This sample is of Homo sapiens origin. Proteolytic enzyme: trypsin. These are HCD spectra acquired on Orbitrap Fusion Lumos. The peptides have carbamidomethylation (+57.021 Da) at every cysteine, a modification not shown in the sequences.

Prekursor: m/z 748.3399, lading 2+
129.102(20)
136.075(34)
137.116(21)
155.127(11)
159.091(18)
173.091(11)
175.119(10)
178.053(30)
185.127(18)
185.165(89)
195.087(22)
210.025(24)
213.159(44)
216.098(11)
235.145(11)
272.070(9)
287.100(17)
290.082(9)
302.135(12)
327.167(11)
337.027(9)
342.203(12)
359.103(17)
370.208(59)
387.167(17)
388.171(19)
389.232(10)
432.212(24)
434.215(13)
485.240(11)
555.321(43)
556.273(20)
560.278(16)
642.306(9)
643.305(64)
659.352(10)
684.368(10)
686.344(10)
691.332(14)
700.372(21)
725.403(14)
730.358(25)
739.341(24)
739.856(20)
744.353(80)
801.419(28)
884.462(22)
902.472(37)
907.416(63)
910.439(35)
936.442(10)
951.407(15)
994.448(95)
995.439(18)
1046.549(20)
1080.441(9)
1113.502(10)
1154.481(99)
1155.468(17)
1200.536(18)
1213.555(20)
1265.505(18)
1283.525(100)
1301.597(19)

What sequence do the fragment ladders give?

The precursor sits at m/z 748.3399 with charge 2+, so the neutral mass is 1494.665 Da.

In the y series, reading runs from the C-terminus and begins at water plus a proton (19.018):
y1 185.127: +166.109 = R(+10.01)
y3 370.208: +185.081 = possibly A + N, or G + Q
y4 485.240: +115.032 = D
y5 556.273: +71.033 = A
y6 643.305: +87.032 = S
y7 744.353: +101.048 = T
y8 907.416: +163.063 = Y
y9 994.448: +87.032 = S
y10 1154.481: +160.033 = C(+57.02)
y11 1283.525: +129.044 = E
Mass difference, last y ion to MH+: 212.15 = possibly L/I + V

We read the b series from the N-terminus, starting from a proton (1.007):
b2 213.159: +212.152 = possibly L/I + V
b3 342.203: +129.044 = E

What the steps support is [212.152 Da]ECSYTSAD[185.081 Da]R[+10.0083]; they leave the rest open.

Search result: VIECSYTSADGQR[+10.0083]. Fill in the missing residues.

212.152 Da is VI, whose residues add up to 212.152.
185.081 Da is GQ, whose residues add up to 185.080.
Its calculated mass is 1494.665 Da, and the precursor gives 1494.665.

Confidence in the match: confident, 99%
Fragment ions: 136.075 imm(Y), 185.127 y(1), 185.165 a(2), 213.159 b(2), 272.070 internal EC-18, 290.082 internal EC, 342.203 b(3), 370.208 y(3), 485.240 y(4), 556.273 y(5), 643.305 y(6), 739.341 precursor-18^2+, 744.353 y(7), 907.416 y(8), 994.448 y(9), 1154.481 y(10), 1265.505 y(11)-18, 1283.525 y(11)